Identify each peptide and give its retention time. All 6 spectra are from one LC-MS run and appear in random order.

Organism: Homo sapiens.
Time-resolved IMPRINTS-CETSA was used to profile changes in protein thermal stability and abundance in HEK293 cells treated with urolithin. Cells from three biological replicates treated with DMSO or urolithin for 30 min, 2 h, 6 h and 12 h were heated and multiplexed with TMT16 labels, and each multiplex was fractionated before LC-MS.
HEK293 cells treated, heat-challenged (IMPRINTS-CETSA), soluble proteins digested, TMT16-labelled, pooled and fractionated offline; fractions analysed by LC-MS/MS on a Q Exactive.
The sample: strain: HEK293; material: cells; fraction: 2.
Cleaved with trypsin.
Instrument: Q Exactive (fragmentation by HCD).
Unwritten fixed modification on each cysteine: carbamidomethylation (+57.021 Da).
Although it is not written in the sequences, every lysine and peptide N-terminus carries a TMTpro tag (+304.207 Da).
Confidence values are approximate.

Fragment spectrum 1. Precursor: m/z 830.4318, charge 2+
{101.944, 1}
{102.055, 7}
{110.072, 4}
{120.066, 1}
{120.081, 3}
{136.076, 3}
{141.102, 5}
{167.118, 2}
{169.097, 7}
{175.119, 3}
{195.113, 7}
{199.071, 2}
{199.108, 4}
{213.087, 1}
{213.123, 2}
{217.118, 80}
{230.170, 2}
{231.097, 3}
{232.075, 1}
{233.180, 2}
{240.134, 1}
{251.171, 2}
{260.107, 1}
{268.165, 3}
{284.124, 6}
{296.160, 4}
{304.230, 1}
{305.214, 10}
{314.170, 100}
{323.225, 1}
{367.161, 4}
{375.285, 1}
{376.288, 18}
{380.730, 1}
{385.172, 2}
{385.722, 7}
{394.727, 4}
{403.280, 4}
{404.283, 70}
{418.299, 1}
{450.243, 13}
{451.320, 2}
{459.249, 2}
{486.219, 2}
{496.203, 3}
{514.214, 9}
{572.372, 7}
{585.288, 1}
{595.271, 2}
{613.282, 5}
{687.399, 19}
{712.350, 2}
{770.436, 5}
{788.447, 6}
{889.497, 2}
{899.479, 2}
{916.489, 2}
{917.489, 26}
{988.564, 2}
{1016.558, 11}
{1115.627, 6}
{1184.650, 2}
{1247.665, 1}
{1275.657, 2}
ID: VPADTEVVCAPPT, probability 99%
Annotation:
{101.944, 1} n/a
{102.055, 7} y1-H2O
{110.072, 4} n/a
{120.066, 1} y1
{120.081, 3} n/a
{136.076, 3} n/a
{141.102, 5} int. PA-CO
{167.118, 2} int. PP-CO
{169.097, 7} int. PA
{175.119, 3} n/a
{195.113, 7} int. PP
{199.071, 2} n/a
{199.108, 4} y2-H2O
{213.087, 1} int. TE-H2O
{213.123, 2} n/a
{217.118, 80} y2
{230.170, 2} n/a
{231.097, 3} int. TE
{232.075, 1} int. CA
{233.180, 2} n/a
{240.134, 1} n/a
{251.171, 2} n/a
{260.107, 1} int. VC
{268.165, 3} n/a
{284.124, 6} int. PAD
{296.160, 4} y3-H2O
{304.230, 1} n/a
{305.214, 10} whole tag
{314.170, 100} y3
{323.225, 1} n/a
{367.161, 4} n/a
{375.285, 1} n/a
{376.288, 18} a1
{380.730, 1} n/a
{385.172, 2} int. PADT
{385.722, 7} n/a
{394.727, 4} n/a
{403.280, 4} n/a
{404.283, 70} b1
{418.299, 1} n/a
{450.243, 13} n/a
{451.320, 2} n/a
{459.249, 2} n/a
{486.219, 2} n/a
{496.203, 3} n/a
{514.214, 9} int. PADTE
{572.372, 7} b3
{585.288, 1} n/a
{595.271, 2} n/a
{613.282, 5} int. PADTEV
{687.399, 19} b4
{712.350, 2} n/a
{770.436, 5} b5-H2O
{788.447, 6} b5
{889.497, 2} a6
{899.479, 2} b6-H2O
{916.489, 2} n/a
{917.489, 26} b6
{988.564, 2} a7
{1016.558, 11} b7
{1115.627, 6} b8
{1184.650, 2} n/a
{1247.665, 1} a9
{1275.657, 2} b9
Retention time: 53.0 min

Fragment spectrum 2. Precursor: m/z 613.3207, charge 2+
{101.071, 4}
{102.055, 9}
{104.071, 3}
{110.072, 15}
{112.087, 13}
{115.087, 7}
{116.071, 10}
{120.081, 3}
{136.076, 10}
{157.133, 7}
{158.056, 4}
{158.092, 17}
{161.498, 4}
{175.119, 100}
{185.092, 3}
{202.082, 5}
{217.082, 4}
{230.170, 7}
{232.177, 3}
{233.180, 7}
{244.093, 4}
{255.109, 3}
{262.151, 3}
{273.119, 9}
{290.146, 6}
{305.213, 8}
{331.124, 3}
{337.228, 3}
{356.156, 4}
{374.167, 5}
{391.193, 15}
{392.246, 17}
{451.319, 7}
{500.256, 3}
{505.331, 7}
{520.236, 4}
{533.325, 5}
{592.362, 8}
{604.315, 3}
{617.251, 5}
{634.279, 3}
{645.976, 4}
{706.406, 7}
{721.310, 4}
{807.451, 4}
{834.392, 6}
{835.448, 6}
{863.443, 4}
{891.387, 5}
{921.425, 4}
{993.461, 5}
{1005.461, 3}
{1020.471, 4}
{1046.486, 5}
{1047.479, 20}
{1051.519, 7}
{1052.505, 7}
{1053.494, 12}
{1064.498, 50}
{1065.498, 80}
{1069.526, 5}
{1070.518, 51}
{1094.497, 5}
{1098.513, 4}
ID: SLSNETDR, probability 99%
Annotation:
{101.071, 4} n/a
{102.055, 9} imm(E)
{104.071, 3} n/a
{110.072, 15} n/a
{112.087, 13} imm(R-NH3)
{115.087, 7} n/a
{116.071, 10} n/a
{120.081, 3} n/a
{136.076, 10} n/a
{157.133, 7} n/a
{158.056, 4} n/a
{158.092, 17} y1-NH3
{161.498, 4} n/a
{175.119, 100} y1
{185.092, 3} n/a
{202.082, 5} n/a
{217.082, 4} n/a
{230.170, 7} n/a
{232.177, 3} n/a
{233.180, 7} n/a
{244.093, 4} n/a
{255.109, 3} n/a
{262.151, 3} n/a
{273.119, 9} y2-NH3
{290.146, 6} y2
{305.213, 8} whole tag
{331.124, 3} int. SNE
{337.228, 3} n/a
{356.156, 4} n/a
{374.167, 5} y3-NH3
{391.193, 15} y3
{392.246, 17} b1
{451.319, 7} n/a
{500.256, 3} n/a
{505.331, 7} b2
{520.236, 4} y4
{533.325, 5} n/a
{592.362, 8} b3
{604.315, 3} p-H2O^2+
{617.251, 5} y5-NH3
{634.279, 3} y5
{645.976, 4} n/a
{706.406, 7} b4
{721.310, 4} y6
{807.451, 4} a5
{834.392, 6} y7
{835.448, 6} b5
{863.443, 4} n/a
{891.387, 5} n/a
{921.425, 4} n/a
{993.461, 5} n/a
{1005.461, 3} n/a
{1020.471, 4} n/a
{1046.486, 5} n/a
{1047.479, 20} n/a
{1051.519, 7} b7
{1052.505, 7} n/a
{1053.494, 12} n/a
{1064.498, 50} n/a
{1065.498, 80} n/a
{1069.526, 5} n/a
{1070.518, 51} n/a
{1094.497, 5} n/a
{1098.513, 4} n/a
Retention time: 26.7 min

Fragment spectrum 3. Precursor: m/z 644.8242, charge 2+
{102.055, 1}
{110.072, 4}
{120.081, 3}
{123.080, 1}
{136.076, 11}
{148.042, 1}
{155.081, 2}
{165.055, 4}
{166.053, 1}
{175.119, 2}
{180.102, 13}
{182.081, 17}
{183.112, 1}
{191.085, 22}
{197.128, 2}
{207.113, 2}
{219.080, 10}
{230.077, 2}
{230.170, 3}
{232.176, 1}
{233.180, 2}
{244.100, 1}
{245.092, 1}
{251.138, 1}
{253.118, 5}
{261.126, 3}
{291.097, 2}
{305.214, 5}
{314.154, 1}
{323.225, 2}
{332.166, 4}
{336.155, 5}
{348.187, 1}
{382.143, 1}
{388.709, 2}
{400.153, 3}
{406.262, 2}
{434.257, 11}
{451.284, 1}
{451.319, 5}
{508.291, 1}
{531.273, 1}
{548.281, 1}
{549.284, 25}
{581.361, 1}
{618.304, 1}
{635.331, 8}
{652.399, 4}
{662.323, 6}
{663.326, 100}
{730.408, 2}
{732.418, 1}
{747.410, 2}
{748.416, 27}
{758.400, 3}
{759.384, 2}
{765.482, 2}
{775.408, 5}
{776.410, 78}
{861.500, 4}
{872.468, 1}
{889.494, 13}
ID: EDNLLM[Oxidation]AY, probability 99%
Annotation:
{102.055, 1} imm(E)
{110.072, 4} n/a
{120.081, 3} n/a
{123.080, 1} n/a
{136.076, 11} imm(Y)
{148.042, 1} n/a
{155.081, 2} n/a
{165.055, 4} n/a
{166.053, 1} n/a
{175.119, 2} n/a
{180.102, 13} n/a
{182.081, 17} y1
{183.112, 1} n/a
{191.085, 22} int. M[Oxidation]A-CO
{197.128, 2} n/a
{207.113, 2} n/a
{219.080, 10} int. M[Oxidation]A
{230.077, 2} int. DN
{230.170, 3} n/a
{232.176, 1} n/a
{233.180, 2} n/a
{244.100, 1} n/a
{245.092, 1} n/a
{251.138, 1} n/a
{253.118, 5} y2
{261.126, 3} int. LM[Oxidation]
{291.097, 2} n/a
{305.214, 5} whole tag
{314.154, 1} n/a
{323.225, 2} n/a
{332.166, 4} int. LM[Oxidation]A
{336.155, 5} y3-CH4SO
{348.187, 1} n/a
{382.143, 1} y3-H2O
{388.709, 2} n/a
{400.153, 3} y3
{406.262, 2} a1
{434.257, 11} b1
{451.284, 1} n/a
{451.319, 5} n/a
{508.291, 1} n/a
{531.273, 1} b2-H2O
{548.281, 1} n/a
{549.284, 25} b2
{581.361, 1} n/a
{618.304, 1} n/a
{635.331, 8} a3
{652.399, 4} n/a
{662.323, 6} n/a
{663.326, 100} b3
{730.408, 2} n/a
{732.418, 1} n/a
{747.410, 2} n/a
{748.416, 27} a4
{758.400, 3} b4-H2O
{759.384, 2} b4-NH3
{765.482, 2} n/a
{775.408, 5} n/a
{776.410, 78} b4
{861.500, 4} a5
{872.468, 1} b5-NH3
{889.494, 13} b5
Retention time: 57.9 min

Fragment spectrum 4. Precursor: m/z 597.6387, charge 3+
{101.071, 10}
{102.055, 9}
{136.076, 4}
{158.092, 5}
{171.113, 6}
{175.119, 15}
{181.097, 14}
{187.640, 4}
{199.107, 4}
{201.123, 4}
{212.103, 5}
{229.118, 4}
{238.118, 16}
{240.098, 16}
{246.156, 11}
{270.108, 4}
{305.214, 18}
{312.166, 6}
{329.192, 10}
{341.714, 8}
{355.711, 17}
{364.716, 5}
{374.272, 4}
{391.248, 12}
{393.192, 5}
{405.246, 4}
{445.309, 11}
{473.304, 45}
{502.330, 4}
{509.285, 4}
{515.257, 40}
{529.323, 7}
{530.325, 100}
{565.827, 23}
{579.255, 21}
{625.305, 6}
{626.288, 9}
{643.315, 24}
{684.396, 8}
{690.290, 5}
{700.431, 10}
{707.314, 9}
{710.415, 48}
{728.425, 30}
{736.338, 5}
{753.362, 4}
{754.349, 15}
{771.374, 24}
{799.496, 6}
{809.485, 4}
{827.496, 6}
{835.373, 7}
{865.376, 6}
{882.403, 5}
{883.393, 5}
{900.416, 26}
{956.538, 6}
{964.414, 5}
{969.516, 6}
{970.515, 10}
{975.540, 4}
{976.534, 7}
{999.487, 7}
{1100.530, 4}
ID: PAGPTVEQQGEM[Oxidation]AR, probability 99%
Annotation:
{101.071, 10} imm(Q)
{102.055, 9} imm(E)
{136.076, 4} n/a
{158.092, 5} y1-NH3
{171.113, 6} int. PT-CO
{175.119, 15} y1
{181.097, 14} int. PT-H2O
{187.640, 4} n/a
{199.107, 4} int. PT
{201.123, 4} int. TV
{212.103, 5} n/a
{229.118, 4} int. VE
{238.118, 16} n/a
{240.098, 16} n/a
{246.156, 11} y2
{270.108, 4} n/a
{305.214, 18} whole tag
{312.166, 6} n/a
{329.192, 10} y3-CH4SO
{341.714, 8} n/a
{355.711, 17} n/a
{364.716, 5} n/a
{374.272, 4} a1
{391.248, 12} n/a
{393.192, 5} y3
{405.246, 4} n/a
{445.309, 11} a2
{473.304, 45} b2
{502.330, 4} a3
{509.285, 4} n/a
{515.257, 40} y5-CH4SO
{529.323, 7} n/a
{530.325, 100} b3
{565.827, 23} n/a
{579.255, 21} y5
{625.305, 6} n/a
{626.288, 9} n/a
{643.315, 24} y6-CH4SO
{684.396, 8} n/a
{690.290, 5} y6-NH3
{700.431, 10} a5
{707.314, 9} y6
{710.415, 48} b5-H2O
{728.425, 30} b5
{736.338, 5} n/a
{753.362, 4} n/a
{754.349, 15} n/a
{771.374, 24} y7-CH4SO
{799.496, 6} a6
{809.485, 4} b6-H2O
{827.496, 6} b6
{835.373, 7} y7
{865.376, 6} n/a
{882.403, 5} n/a
{883.393, 5} n/a
{900.416, 26} y8-CH4SO
{956.538, 6} b7
{964.414, 5} y8
{969.516, 6} n/a
{970.515, 10} n/a
{975.540, 4} n/a
{976.534, 7} n/a
{999.487, 7} y9-CH4SO
{1100.530, 4} y10-CH4SO
Retention time: 31.0 min

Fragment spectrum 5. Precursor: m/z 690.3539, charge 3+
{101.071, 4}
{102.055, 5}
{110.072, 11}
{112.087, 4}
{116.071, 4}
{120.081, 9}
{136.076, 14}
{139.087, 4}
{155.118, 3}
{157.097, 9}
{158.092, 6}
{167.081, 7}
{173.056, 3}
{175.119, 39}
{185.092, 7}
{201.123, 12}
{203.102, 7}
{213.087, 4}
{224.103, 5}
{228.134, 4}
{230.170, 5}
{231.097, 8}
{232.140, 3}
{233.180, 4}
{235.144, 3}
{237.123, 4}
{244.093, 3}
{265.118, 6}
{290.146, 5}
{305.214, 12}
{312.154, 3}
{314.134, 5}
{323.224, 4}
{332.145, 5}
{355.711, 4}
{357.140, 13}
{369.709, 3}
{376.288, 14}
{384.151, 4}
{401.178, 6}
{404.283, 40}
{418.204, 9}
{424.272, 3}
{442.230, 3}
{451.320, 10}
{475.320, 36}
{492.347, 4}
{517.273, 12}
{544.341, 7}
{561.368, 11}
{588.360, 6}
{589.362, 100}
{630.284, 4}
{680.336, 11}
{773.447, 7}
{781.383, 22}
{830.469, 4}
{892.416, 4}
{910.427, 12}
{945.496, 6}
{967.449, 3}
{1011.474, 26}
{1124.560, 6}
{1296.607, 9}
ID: VANPSGN[Deamidated]LTETYVQDR, probability 99%
Annotation:
{101.071, 4} imm(Q)
{102.055, 5} imm(E)
{110.072, 11} n/a
{112.087, 4} imm(R-NH3)
{116.071, 4} n/a
{120.081, 9} n/a
{136.076, 14} imm(Y)
{139.087, 4} n/a
{155.118, 3} n/a
{157.097, 9} int. PS-CO
{158.092, 6} y1-NH3
{167.081, 7} int. PS-H2O
{173.056, 3} int. GN[Deamidated]
{175.119, 39} y1
{185.092, 7} int. PS
{201.123, 12} n/a
{203.102, 7} int. TE-CO
{213.087, 4} int. TE-H2O
{224.103, 5} n/a
{228.134, 4} int. VQ
{230.170, 5} n/a
{231.097, 8} int. TE
{232.140, 3} n/a
{233.180, 4} n/a
{235.144, 3} n/a
{237.123, 4} int. TY-CO
{244.093, 3} int. QD
{265.118, 6} int. TY
{290.146, 5} y2
{305.214, 12} whole tag
{312.154, 3} n/a
{314.134, 5} int. TET-H2O
{323.224, 4} n/a
{332.145, 5} int. TET
{355.711, 4} n/a
{357.140, 13} int. PSGN[Deamidated]
{369.709, 3} n/a
{376.288, 14} a1
{384.151, 4} n/a
{401.178, 6} y3-NH3
{404.283, 40} b1
{418.204, 9} y3
{424.272, 3} n/a
{442.230, 3} n/a
{451.320, 10} n/a
{475.320, 36} b2
{492.347, 4} n/a
{517.273, 12} y4
{544.341, 7} n/a
{561.368, 11} a3
{588.360, 6} n/a
{589.362, 100} b3
{630.284, 4} n/a
{680.336, 11} y5
{773.447, 7} b5
{781.383, 22} y6
{830.469, 4} b6
{892.416, 4} y7-H2O
{910.427, 12} y7
{945.496, 6} b7
{967.449, 3} n/a
{1011.474, 26} y8
{1124.560, 6} y9
{1296.607, 9} y11
Retention time: 47.5 min

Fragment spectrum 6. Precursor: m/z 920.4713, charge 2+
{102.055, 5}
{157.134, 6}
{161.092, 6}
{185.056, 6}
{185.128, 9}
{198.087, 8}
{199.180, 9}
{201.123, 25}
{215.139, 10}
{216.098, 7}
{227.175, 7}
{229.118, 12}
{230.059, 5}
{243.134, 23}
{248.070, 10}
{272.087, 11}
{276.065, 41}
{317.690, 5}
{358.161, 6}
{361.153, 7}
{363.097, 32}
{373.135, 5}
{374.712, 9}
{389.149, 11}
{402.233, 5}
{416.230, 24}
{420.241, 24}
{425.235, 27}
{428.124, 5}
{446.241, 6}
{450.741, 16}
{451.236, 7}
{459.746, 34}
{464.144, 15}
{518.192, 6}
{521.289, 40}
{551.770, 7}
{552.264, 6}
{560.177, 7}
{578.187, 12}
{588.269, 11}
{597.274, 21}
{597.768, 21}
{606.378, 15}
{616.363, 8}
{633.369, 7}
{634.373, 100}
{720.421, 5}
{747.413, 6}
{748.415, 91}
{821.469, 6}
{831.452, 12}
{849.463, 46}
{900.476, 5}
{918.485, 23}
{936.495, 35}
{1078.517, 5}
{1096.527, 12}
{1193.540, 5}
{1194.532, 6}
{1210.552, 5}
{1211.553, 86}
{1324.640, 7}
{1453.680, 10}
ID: DTINTSCDIELLAA, probability 99%
Annotation:
{102.055, 5} imm(E)
{157.134, 6} int. LA-CO
{161.092, 6} y2
{185.056, 6} n/a
{185.128, 9} int. LA
{198.087, 8} int. NT-H2O
{199.180, 9} int. LL-CO
{201.123, 25} int. DI-CO
{215.139, 10} int. TI
{216.098, 7} int. NT
{227.175, 7} int. LL
{229.118, 12} int. DI
{230.059, 5} int. SC-H2O
{243.134, 23} int. IE
{248.070, 10} int. SC
{272.087, 11} n/a
{276.065, 41} int. CD
{317.690, 5} n/a
{358.161, 6} int. DIE
{361.153, 7} n/a
{363.097, 32} int. SCD
{373.135, 5} n/a
{374.712, 9} n/a
{389.149, 11} int. CDI
{402.233, 5} n/a
{416.230, 24} n/a
{420.241, 24} b1
{425.235, 27} n/a
{428.124, 5} n/a
{446.241, 6} n/a
{450.741, 16} n/a
{451.236, 7} n/a
{459.746, 34} n/a
{464.144, 15} int. TSCD
{518.192, 6} int. CDIE
{521.289, 40} b2
{551.770, 7} n/a
{552.264, 6} n/a
{560.177, 7} n/a
{578.187, 12} n/a
{588.269, 11} n/a
{597.274, 21} n/a
{597.768, 21} n/a
{606.378, 15} a3
{616.363, 8} b3-H2O
{633.369, 7} n/a
{634.373, 100} b3
{720.421, 5} a4
{747.413, 6} n/a
{748.415, 91} b4
{821.469, 6} a5
{831.452, 12} b5-H2O
{849.463, 46} b5
{900.476, 5} n/a
{918.485, 23} b6-H2O
{936.495, 35} b6
{1078.517, 5} b7-H2O
{1096.527, 12} b7
{1193.540, 5} b8-H2O
{1194.532, 6} b8-NH3
{1210.552, 5} n/a
{1211.553, 86} b8
{1324.640, 7} b9
{1453.680, 10} b10
Retention time: 66.6 min